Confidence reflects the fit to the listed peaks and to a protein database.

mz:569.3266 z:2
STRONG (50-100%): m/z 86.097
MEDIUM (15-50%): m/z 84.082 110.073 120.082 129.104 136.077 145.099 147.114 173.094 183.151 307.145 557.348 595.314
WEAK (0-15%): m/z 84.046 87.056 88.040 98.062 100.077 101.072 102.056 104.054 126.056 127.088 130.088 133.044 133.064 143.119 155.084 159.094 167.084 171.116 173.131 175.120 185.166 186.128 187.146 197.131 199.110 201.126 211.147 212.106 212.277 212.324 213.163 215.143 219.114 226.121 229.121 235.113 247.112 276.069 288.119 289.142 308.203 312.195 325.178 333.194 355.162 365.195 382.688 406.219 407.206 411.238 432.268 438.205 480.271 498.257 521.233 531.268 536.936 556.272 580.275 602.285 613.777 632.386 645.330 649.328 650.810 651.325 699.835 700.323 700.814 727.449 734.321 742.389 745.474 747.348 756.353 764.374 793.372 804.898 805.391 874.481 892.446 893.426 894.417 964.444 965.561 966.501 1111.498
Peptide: ATGYLSIVWK
Probability correct: 99%
Close rivals: none in contention
Formula: C55H84N12O14; Precursor error: +13.7 ppm; Share of listed intensity explained: 36%; From protein: Fatty acid synthase (FASN, P49327); Location: 888-897; Order not fixed by the main ion series: A1-T2, G3-Y4, S6-I7
Peak identities:
| m/z | ion |
|---|---|
| 147.11 | y1+ |
| 333.19 | y2+ |
| 432.27 | y3+ |
| 632.39 | y5+ |
| 745.47 | y6+ |
| 965.56 | y8+ |
| 173.09 | b2+ |
| 129.10 | y1-H2O+ |
| 130.09 | y1-NH3+ |
| 727.45 | y6-H2O+ |
| 155.08 | b2-H2O+ |
| 212.11 | b3-H2O+ |
| 145.10 | a2+ |
| 84.08 | imm. K-NH3 |
| 86.10 | imm. L/I |
| 136.08 | imm. Y |
| 159.09 | imm. W |

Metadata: Organism of origin: Homo sapiens. Protease for the digest: trypsin. Fragmentation by HCD; spectra measured on Q Exactive.